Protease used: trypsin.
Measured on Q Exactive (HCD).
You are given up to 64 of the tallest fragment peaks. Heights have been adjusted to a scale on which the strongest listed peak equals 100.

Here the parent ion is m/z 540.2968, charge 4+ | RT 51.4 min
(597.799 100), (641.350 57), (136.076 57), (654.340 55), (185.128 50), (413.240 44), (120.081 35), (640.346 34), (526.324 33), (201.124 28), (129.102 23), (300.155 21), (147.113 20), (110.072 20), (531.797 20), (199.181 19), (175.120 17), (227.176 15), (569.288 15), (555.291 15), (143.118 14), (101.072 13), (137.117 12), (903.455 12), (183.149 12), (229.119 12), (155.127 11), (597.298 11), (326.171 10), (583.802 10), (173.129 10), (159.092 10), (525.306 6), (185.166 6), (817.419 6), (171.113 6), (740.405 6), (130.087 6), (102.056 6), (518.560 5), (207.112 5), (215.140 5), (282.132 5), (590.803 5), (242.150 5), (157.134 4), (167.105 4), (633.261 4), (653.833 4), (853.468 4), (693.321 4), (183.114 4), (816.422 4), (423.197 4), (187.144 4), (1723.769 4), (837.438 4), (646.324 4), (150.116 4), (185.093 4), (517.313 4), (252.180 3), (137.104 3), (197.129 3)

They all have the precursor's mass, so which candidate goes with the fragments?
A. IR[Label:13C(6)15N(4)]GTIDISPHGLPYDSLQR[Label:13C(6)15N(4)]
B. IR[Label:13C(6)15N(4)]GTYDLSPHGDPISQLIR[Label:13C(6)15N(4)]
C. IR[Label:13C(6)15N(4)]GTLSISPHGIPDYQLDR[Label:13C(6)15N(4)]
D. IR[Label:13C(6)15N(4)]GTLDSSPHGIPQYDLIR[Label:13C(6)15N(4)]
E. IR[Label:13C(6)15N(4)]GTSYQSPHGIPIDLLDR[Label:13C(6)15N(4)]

Choose E, IR[Label:13C(6)15N(4)]GTSYQSPHGIPIDLLDR[Label:13C(6)15N(4)]. Matched b and y ion counts: 1 for A, 1 for B, 3 for C, 2 for D and 11 for E.

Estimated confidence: 99%
Ion assignments: immonium Q = 101.072, immonium H = 110.072, immonium Y = 136.076, int. GI-CO = 143.118, int. GI = 171.113, int. SP = 185.093, y1+ = 185.128, int. LL-CO = 199.181, int. ID-CO = 201.124, int. LL = 227.176, int. ID = 229.119, y2+ = 300.155, int. PID = 326.171, y3+ = 413.240, b5+ = 525.306, y4+ = 526.324, b10++ = 569.288, b11++ = 597.799, y5+ = 641.350, b12++ = 654.340, b7+ = 816.422, b8+ = 903.455